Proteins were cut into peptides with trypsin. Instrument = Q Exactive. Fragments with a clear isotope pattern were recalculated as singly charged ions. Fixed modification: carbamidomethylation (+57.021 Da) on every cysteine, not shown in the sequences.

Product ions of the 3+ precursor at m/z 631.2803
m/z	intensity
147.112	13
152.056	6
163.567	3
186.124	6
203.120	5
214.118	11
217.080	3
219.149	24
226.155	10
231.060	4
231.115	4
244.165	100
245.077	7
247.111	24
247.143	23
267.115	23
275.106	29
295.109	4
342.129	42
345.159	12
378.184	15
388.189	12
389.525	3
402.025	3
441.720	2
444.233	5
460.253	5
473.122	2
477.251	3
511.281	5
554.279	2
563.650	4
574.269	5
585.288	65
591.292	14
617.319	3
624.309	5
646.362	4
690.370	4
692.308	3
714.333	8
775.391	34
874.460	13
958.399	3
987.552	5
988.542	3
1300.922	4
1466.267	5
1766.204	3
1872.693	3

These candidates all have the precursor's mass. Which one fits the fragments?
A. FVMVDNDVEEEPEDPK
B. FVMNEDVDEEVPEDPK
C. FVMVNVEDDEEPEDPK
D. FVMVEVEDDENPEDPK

Option C. b and y ions matched: 7 for A, 5 for B, 10 for C and 6 for D.

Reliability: confident, 99%
Peak identities: y(1) 147.112, internal-VN-CO 186.124, internal-VM-CO 203.120, internal-VN 214.118, internal-ED-CO 217.080, a(2) 219.149, y(2)-H2O 226.155, internal-DD 231.060, internal-VM 231.115, y(2) 244.165, internal-ED 245.077, b(2) 247.143, internal-PED 342.129, internal-MVN 345.159, b(3) 378.184, b(4) 477.251, b(5)-NH3 574.269, y(5) 585.288, b(5) 591.292, b(6) 690.370, y(6) 714.333, y(8) 958.399